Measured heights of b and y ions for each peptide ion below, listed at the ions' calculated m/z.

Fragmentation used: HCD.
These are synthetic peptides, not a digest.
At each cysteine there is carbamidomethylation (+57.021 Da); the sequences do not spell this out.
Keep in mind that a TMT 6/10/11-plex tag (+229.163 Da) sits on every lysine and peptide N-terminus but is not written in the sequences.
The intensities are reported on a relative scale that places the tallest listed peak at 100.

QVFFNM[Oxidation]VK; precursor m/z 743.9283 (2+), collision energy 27
358.23 : 100 "b1"
376.28 : 65 "y1"
442.25 : 1 "y5 2+"
457.30 : 76 "b2"
475.34 : 17 "y2"
565.32 : 2 "y7 2+"
604.37 : 35 "b3"
622.38 : 6 "y3"
736.42 : 40 "y4"
751.43 : 15 "b4"
865.48 : 7 "b5"
883.49 : 9 "y5"
1012.51 : 4 "b6"
1030.56 : 16 "y6"
1111.58 : 5 "b7"
1129.63 : 10 "y7"

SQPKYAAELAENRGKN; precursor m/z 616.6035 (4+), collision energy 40
133.06 : 5 "y1"
317.20 : 35 "b1"
352.22 : 14 "y4 2+"
409.25 : 79 "y5 2+"
444.25 : 3 "y10 3+"
445.26 : 54 "b2"
450.29 : 31 "b4 2+"
473.77 : 3 "y6 2+"
490.32 : 5 "y2"
509.29 : 5 "y7 2+"
531.82 : 28 "b5 2+"
542.31 : 2 "b3"
547.34 : 36 "y3"
565.83 : 19 "y8 2+"
567.34 : 39 "b6 2+"
602.86 : 34 "b7 2+"
630.35 : 6 "y9 2+"
639.69 : 6 "b13 3+"
665.87 : 9 "y10 2+"
667.38 : 100 "b8 2+"
673.72 : 25 "y14 3+"
701.39 : 13 "y11 2+"
716.40 : 9 "y15 3+"
723.92 : 36 "b9 2+"
759.44 : 25 "b10 2+"
782.92 : 10 "y12 2+"
817.48 : 4 "y5"
823.96 : 16 "b11 2+"
880.98 : 3 "b12 2+"
987.54 : 4 "b14 2+"
1017.56 : 4 "y7"

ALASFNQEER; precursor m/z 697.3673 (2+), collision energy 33
175.12 : 100 "y1"
301.21 : 100 "b1"
304.16 : 94 "y2"
414.29 : 62 "b2"
433.20 : 6 "y3"
485.33 : 47 "b3"
561.26 : 6 "y4"
572.36 : 42 "b4"
675.31 : 6 "y5"
719.43 : 26 "b5"
822.37 : 7 "y6"
833.47 : 18 "b6"
909.41 : 17 "y7"
961.53 : 11 "b7"
980.44 : 23 "y8"
1090.57 : 17 "b8"
1093.53 : 25 "y9"
1219.62 : 14 "b9"

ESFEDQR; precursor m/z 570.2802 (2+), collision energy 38
175.12 : 10 "y1"
303.18 : 100 "y2"
359.21 : 9 "b1"
418.20 : 2 "y3"
446.24 : 6 "b2"
593.31 : 6 "b3"
722.36 : 8 "b4"
781.35 : 3 "y6"
837.38 : 36 "b5"
965.44 : 2 "b6"

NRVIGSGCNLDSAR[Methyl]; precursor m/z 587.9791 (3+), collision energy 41
189.13 : 84 "y1"
250.66 : 30 "b2 2+"
260.17 : 9 "y2"
300.19 : 9 "b3 2+"
344.21 : 5 "b1"
347.20 : 100 "y3"
385.25 : 6 "b5 2+"
428.76 : 6 "b6 2+"
457.27 : 18 "b7 2+"
462.23 : 42 "y4"
500.31 : 6 "b2"
537.29 : 27 "b8 2+"
575.31 : 23 "y5"
594.31 : 60 "b9 2+"
650.85 : 9 "b10 2+"
689.36 : 27 "y6"
708.37 : 55 "b11 2+"
751.88 : 9 "b12 2+"
849.39 : 5 "y7"
906.41 : 10 "y8"
993.44 : 7 "y9"
1050.46 : 24 "y10"
1163.55 : 10 "y11"
1262.62 : 5 "y12"

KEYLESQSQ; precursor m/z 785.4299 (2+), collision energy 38
147.08 : 39 "y1"
234.11 : 53 "y2"
362.17 : 3 "y3"
449.20 : 2 "y4"
496.81 : 42 "b4 2+"
561.33 : 100 "b5 2+"
587.43 : 16 "b1"
604.85 : 51 "b6 2+"
668.88 : 47 "b7 2+"
712.40 : 19 "b8 2+"
716.47 : 17 "b2"
879.53 : 14 "b3"
992.62 : 12 "b4"
1121.66 : 20 "b5"
1208.69 : 9 "b6"
1336.75 : 4 "b7"

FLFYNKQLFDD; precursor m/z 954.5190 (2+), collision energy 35
377.24 : 100 "b1"
490.32 : 76 "b2"
636.38 : 42 "b6 2+"
637.39 : 51 "b3"
700.41 : 93 "b7 2+"
756.95 : 67 "b8 2+"
800.45 : 19 "b4"
830.49 : 21 "b9 2+"
888.00 : 63 "b10 2+"
914.50 : 31 "b5"
994.54 : 16 "y6"
1108.58 : 19 "y7"
1271.65 : 26 "y8"
1418.72 : 19 "y9"
1531.80 : 19 "y10"

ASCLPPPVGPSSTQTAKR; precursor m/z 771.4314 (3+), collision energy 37
175.12 : 18 "y1"
301.21 : 12 "b1"
302.21 : 2 "y3 2+"
352.73 : 1 "y4 2+"
388.24 : 9 "b2"
467.29 : 2 "y6 2+"
510.80 : 2 "y7 2+"
548.27 : 74 "b3"
602.85 : 11 "y9 2+"
631.36 : 19 "y10 2+"
661.35 : 100 "b4"
680.89 : 2 "y11 2+"
704.46 : 2 "y4"
729.42 : 24 "y12 2+"
758.41 : 9 "b5"
777.94 : 48 "y13 2+"
826.47 : 35 "y14 2+"
832.52 : 3 "y5"
933.57 : 4 "y6"
1020.60 : 6 "y7"
1051.58 : 5 "b8"
1107.63 : 6 "y8"
1108.60 : 3 "b9"
1204.68 : 16 "y9"
1261.71 : 25 "y10"
1360.77 : 9 "y11"
1457.83 : 20 "y12"
1554.88 : 14 "y13"
1651.93 : 7 "y14"

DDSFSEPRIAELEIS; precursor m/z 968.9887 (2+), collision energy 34
219.13 : 6 "y2"
345.20 : 61 "b1"
460.22 : 72 "b2"
547.26 : 14 "b3"
582.28 : 15 "b8 2+"
694.32 : 16 "b4"
738.86 : 36 "b11 2+"
781.36 : 20 "b5"
795.40 : 16 "b12 2+"
859.93 : 100 "b13 2+"
910.40 : 83 "b6"
916.47 : 28 "b14 2+"
930.53 : 3 "y8"
1027.58 : 77 "y9"
1156.62 : 4 "y10"
1243.65 : 6 "y11"
1390.72 : 7 "y12"
1477.75 : 19 "y13"
1592.78 : 9 "y14"
1718.84 : 4 "b13"

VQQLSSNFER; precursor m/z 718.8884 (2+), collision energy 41
175.12 : 100 "y1"
304.16 : 9 "y2"
329.24 : 61 "b1"
451.23 : 12 "y3"
457.30 : 60 "b2"
565.27 : 8 "y4"
585.36 : 79 "b3"
652.30 : 11 "y5"
698.44 : 28 "b4"
739.34 : 19 "y6"
785.47 : 19 "b5"
852.42 : 14 "y7"
872.50 : 9 "b6"
980.48 : 9 "y8"
986.55 : 17 "b7"
1108.54 : 19 "y9"
1133.62 : 2 "b8"

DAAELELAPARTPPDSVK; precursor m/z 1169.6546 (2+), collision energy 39
345.20 : 91 "b1"
376.28 : 69 "y1"
416.23 : 50 "b2"
475.34 : 6 "y2"
487.27 : 49 "b3"
562.38 : 70 "y3"
616.31 : 100 "b4"
648.88 : 5 "y10 2+"
683.88 : 7 "b11 2+"
684.40 : 7 "y11 2+"
729.40 : 49 "b5"
774.46 : 12 "y5"
858.44 : 90 "b6"
871.51 : 50 "y6"
888.97 : 34 "b15 2+"
971.52 : 49 "b7"
972.56 : 24 "y7"
997.56 : 12 "y17 2+"
1042.56 : 35 "b8"
1296.75 : 11 "y10"
1367.78 : 12 "y11"
1723.00 : 5 "y14"
1776.93 : 14 "b15"

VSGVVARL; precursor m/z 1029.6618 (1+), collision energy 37
288.20 : 6 "y2"
329.24 : 52 "b1"
359.24 : 11 "y3"
416.27 : 22 "b2"
458.31 : 6 "y4"
473.29 : 56 "b3"
572.36 : 100 "b4"
614.40 : 5 "y6"
671.43 : 79 "b5"
742.47 : 44 "b6"
898.57 : 21 "b7"

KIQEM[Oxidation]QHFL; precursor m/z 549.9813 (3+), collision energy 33
132.10 : 1 "y1"
279.17 : 46 "y2"
294.22 : 6 "b1 2+"
350.76 : 4 "b2 2+"
414.79 : 10 "b3 2+"
416.23 : 13 "y3"
479.31 : 25 "b4 2+"
552.83 : 30 "b5 2+"
616.86 : 100 "b6 2+"
685.39 : 48 "b7 2+"
957.61 : 1 "b4"
1232.71 : 1 "b6"